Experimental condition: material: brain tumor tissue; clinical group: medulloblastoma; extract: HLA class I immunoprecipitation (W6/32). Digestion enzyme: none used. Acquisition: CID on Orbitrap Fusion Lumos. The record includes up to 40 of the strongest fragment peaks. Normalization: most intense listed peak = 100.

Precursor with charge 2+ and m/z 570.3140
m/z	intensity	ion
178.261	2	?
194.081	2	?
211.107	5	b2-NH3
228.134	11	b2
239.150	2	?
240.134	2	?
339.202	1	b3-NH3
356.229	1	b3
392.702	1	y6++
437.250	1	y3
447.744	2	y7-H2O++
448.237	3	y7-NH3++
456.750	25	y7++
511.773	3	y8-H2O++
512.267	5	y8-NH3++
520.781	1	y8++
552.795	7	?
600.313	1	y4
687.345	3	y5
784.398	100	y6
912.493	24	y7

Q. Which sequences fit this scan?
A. {"VQKPSYYVR": "99%"}